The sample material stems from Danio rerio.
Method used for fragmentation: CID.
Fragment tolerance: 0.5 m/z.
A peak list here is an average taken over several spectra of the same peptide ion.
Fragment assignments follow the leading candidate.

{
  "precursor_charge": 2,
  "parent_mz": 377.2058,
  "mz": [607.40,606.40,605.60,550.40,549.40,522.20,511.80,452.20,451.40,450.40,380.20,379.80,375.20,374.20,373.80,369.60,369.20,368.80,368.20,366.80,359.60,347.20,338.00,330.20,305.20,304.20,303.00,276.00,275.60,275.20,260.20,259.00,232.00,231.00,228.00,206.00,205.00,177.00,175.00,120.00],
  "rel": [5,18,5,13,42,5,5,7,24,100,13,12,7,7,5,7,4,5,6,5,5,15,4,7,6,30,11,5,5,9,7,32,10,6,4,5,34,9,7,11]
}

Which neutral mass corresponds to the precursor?
752.397 Da, i.e. (m/z − 1.00728) × 2.

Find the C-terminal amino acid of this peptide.
Residue: arginine (R).

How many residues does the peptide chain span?
A total of 7 residues.

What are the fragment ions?
175.00,y1
232.00,y2
450.40,y4
549.40,y5
275.20,y5^2
606.40,y6
205.00,b2
304.20,b3
375.20,b4
522.20,b5
177.00,a2
347.20,a4
451.40,y4 iso1
550.40,y5 iso1
607.40,y6 iso1

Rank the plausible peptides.
FGVAFGR
Match confidence: 0.99

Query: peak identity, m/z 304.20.
You are looking at b3 at m/z 304.20, which corresponds to the first 3 residues (FGV), charge 1+.